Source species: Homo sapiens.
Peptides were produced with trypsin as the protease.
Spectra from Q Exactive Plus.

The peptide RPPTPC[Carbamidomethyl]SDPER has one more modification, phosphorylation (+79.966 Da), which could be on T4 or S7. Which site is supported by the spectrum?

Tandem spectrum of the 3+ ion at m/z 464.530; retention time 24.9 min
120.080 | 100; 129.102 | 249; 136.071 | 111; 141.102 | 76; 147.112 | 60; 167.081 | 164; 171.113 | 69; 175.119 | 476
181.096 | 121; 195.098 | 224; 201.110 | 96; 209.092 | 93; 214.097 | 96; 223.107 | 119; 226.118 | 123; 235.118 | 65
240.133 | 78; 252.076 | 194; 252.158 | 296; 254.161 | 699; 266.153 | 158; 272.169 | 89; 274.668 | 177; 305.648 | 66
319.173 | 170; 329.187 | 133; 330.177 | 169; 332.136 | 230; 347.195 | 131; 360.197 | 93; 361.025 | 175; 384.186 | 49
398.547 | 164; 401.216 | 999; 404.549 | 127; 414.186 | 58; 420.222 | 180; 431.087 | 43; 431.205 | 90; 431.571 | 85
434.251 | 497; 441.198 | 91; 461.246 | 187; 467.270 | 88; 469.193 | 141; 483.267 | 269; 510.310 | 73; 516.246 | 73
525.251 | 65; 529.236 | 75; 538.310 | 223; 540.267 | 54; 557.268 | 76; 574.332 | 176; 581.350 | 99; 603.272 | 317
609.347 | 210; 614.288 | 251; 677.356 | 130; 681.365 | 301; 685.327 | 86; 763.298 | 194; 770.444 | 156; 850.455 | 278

Modification at T4 explains y5 at 603.272 and y6 at 763.298; modification at S7 does not. Modified at T4: RPPT[Phospho]PC[Carbamidomethyl]SDPER.

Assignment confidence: near certain
Annotated peaks: y3 at 401.216; b2 at 254.161; b4-H3PO4 at 434.251; y1 at 175.119; y5 at 603.272; y6 at 763.298; b5-H3PO4^2 at 266.153; y3^2 at 201.110; y4 at 516.246; y3-NH3 at 384.186